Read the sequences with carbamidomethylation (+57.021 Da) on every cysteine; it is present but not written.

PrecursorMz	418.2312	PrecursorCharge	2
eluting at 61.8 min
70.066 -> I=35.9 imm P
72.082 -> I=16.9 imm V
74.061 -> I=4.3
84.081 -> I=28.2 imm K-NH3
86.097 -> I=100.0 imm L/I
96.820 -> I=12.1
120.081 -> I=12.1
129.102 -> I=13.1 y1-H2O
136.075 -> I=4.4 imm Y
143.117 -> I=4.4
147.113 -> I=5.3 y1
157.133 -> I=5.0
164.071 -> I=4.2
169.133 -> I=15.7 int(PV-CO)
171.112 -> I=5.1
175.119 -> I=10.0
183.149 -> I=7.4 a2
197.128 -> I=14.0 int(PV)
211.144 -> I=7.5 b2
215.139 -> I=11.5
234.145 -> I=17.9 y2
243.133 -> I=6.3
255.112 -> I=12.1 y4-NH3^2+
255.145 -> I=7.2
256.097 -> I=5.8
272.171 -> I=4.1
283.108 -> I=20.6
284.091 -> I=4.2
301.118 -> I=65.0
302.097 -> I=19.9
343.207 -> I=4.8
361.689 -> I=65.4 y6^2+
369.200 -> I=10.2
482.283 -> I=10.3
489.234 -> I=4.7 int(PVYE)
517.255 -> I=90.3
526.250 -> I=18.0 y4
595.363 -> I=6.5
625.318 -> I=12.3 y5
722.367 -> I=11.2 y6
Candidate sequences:
1. LPVYESK - 0.98
Modifications: none
Formula: C39H62N8O12
Precursor error: -1.0 ppm
Matched intensity: 55%
Neutral mass: 834.448 Da
Cleavage: one end was not made by the enzyme
Order not shown by the fragments: Y4-E5

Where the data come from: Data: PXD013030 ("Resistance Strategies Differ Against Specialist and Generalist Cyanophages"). Experimental condition: organism: Synechococcus; treatment: cyanophage infection. Proteolysis was carried out with trypsin. How were the spectra acquired? On Q Exactive, using HCD.